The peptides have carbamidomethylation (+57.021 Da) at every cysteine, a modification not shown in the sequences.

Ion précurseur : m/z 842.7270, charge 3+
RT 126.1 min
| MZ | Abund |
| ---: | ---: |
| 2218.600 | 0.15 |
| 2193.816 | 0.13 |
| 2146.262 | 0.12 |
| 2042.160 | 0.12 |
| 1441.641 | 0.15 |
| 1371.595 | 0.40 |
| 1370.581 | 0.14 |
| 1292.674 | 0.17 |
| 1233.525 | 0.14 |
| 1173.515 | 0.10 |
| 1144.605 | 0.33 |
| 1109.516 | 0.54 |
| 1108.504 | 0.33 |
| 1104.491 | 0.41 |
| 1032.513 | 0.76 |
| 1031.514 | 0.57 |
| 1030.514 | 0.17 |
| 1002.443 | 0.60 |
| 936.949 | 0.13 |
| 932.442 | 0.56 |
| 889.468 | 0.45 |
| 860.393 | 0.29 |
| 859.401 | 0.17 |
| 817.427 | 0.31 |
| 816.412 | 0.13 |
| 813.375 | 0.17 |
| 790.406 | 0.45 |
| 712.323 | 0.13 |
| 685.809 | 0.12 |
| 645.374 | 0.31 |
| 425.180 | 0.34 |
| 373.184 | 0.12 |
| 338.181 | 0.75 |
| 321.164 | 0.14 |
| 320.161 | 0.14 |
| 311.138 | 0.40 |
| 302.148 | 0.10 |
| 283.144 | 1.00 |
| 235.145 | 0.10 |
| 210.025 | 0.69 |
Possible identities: {"YFNVDAVYLAHEYQTTASDYR": 0.99}
Modifications: none; Formula: C115H160N28O37; Calculated mass: 2525.1499 Da; Explained intensity: 35%; Cleavages seen: 10 of 20; Source protein: Aromatic-L-amino-acid decarboxylase (bas-1, O45137); Species: Caenorhabditis elegans; Neutral mass: 2525.159 Da; Order not fixed by the main ion series: Y1-F2, V4-V7, Y8-L9, Y13-Q14, T16-D19, Y20-R21
Fragment ions: a2 283.144 | b2 311.138 | y2 338.181 | b3 425.180 | y11 2+ 685.809 | y6 712.323 | y7 813.375 | y14 2+ 859.401 | y9 1104.491 | y19 2+ 1108.504 | y20-NH3 2+ 1173.515 | y10 1233.525 | y11 1370.581 | y12 1441.641

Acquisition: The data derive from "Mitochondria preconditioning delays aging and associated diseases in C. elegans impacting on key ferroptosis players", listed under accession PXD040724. The sample was taken from Caenorhabditis elegans. The sample: material: whole worms; extract: tryptic digest of worm lysate. Protease used: trypsin. Spectra from Q Exactive.